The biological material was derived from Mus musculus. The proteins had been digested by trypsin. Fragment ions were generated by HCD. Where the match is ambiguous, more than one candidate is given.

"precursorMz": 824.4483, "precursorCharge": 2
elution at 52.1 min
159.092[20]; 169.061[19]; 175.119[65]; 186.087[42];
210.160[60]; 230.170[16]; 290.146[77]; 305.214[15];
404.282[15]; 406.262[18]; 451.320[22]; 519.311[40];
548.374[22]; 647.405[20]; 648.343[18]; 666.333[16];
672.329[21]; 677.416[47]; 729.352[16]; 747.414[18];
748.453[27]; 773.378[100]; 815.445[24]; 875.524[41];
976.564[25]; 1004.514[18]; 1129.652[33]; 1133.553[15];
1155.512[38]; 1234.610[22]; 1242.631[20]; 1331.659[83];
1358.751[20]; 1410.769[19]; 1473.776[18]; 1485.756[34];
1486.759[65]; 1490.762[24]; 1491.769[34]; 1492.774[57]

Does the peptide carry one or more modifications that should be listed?
Yes, the peptide carries a TMTpro tag on the N-terminus.

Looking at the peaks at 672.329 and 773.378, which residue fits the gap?
Gap of 101.049 observed, consistent with residue mass 101.048 for threonine (T).

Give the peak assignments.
{"175.12": "y1", "290.15": "y2", "305.21": "cleaved tag", "406.26": "b1", "647.41": "b3", "672.33": "y6", "773.38": "y7", "815.45": "parent-H2O 2+", "976.56": "b6", "1242.63": "y11", "1358.75": "b10", "1473.78": "b11"}

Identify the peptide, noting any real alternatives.
(+304.21)-TLQLDTPVADDR, probability 99%

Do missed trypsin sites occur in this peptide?
There are none.